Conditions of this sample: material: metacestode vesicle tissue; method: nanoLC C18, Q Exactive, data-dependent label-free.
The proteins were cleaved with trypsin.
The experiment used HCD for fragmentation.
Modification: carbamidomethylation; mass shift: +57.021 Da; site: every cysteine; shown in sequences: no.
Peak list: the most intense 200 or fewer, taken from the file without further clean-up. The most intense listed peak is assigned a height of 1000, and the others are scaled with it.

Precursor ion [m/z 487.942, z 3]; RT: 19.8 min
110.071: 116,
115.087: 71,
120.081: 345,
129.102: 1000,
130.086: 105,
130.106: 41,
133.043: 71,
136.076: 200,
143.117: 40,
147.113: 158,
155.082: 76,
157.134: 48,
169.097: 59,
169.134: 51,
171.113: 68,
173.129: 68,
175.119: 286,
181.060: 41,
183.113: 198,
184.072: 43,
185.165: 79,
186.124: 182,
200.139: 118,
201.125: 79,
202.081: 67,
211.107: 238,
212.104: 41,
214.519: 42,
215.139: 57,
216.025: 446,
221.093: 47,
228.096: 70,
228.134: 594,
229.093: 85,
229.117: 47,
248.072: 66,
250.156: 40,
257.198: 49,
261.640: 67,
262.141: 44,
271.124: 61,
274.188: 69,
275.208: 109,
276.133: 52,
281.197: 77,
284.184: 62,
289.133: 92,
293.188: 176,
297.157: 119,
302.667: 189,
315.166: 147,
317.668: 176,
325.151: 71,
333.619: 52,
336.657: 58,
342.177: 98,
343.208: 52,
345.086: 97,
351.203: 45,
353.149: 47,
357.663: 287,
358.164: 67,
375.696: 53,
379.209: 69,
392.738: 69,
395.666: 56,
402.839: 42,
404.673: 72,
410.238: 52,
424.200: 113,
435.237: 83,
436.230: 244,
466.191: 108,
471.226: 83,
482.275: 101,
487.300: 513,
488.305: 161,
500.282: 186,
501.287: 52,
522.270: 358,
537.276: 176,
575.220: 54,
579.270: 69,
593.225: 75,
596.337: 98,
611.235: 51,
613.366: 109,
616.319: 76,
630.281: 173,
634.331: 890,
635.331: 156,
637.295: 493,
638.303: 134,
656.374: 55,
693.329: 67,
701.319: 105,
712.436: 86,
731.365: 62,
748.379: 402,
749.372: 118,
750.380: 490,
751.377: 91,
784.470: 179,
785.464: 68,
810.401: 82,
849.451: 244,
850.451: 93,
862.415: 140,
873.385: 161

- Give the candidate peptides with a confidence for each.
  GKLNSIVLDSCKK
Probability: 99%

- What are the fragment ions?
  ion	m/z
y1-18	129.102
y1-17	130.086
y1-18 iso1	130.106
imm(C(cam))	133.043
y1	147.113
b2-17	169.097
b2	186.124
y2-18	257.198
y4^2	261.640
y4^2 iso1	262.141
y2	275.208
b3-18	281.197
internal LNS-18	297.157
internal LNS	315.166
y6^2	375.696
y3	435.237
b5	500.282
b5 iso1	501.287
y4	522.270
b6-17	596.337
b6	613.366
y5	637.295
y5 iso1	638.303
b7	712.436
y6	750.380
y6 iso1	751.377
y7	849.451
y7 iso1	850.451

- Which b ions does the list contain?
  b2, b5, b6 and b7.